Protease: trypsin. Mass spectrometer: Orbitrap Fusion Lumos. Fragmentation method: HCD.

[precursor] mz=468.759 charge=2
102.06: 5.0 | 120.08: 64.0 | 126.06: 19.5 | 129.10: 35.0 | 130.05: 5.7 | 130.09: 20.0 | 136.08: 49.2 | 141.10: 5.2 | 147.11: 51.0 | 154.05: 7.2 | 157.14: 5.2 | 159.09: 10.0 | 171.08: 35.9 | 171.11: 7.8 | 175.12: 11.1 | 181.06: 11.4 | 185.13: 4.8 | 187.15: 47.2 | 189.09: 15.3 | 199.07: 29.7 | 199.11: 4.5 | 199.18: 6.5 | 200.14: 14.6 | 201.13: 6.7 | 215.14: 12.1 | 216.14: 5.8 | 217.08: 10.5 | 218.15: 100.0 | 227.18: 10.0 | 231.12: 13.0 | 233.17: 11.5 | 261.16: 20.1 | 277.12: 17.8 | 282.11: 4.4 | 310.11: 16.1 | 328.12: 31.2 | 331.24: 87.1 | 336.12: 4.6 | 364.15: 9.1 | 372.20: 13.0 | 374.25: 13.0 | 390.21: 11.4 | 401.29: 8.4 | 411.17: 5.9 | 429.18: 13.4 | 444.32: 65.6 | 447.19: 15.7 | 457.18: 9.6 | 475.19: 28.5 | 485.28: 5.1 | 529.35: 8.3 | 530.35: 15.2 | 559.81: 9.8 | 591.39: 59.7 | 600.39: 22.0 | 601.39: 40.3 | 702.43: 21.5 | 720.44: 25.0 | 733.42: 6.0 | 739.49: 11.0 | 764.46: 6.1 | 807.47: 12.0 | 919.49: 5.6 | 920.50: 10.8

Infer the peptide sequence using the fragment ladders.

The precursor at m/z 468.759, charge 2+, has a neutral mass of 935.503 Da.

Start at 19.018 (water plus a proton) and follow the y series from the C-terminus:
y1 147.11: +128.09 = K
y2 218.15: +71.04 = A
y3 331.24: +113.09 = L/I
y4 444.32: +113.08 = L/I
y5 591.39: +147.07 = F
y6 720.44: +129.05 = E
y7 807.47: +87.03 = S
Whole peptide (MH+) minus the last y ion: 129.04 = E

Answer: the peptide is ESEFLLAK, with calculated mass 935.496 Da. Telling L from I takes more than these masses.

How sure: very high, 99%
Assignments: 102.06: a1+, 120.08: imm. F, 129.10: y1-H2O+, 130.09: y1-NH3+, 147.11: y1+, 157.14: int LA-CO, 185.13: int LA, 189.09: a2+, 199.07: b2-H2O+, 199.18: int LL-CO, 200.14: y2-H2O+, 201.13: y2-NH3+, 217.08: b2+, 218.15: y2+, 227.18: int LL, 233.17: int FL-CO, 261.16: int FL, 277.12: int EF, 328.12: b3-H2O+, 331.24: y3+, 364.15: int SEF, 372.20: int EFL-H2O, 374.25: int FLL, 390.21: int EFL, 444.32: y4+, 475.19: b4-H2O+, 591.39: y5+, 702.43: y6-H2O+, 720.44: y6+, 807.47: y7+
Likely also present: DGYAQILR (2+), giving 175.12: y1+, 336.12: b3+, 401.29: y3+, 529.35: y4+, 600.39: y5+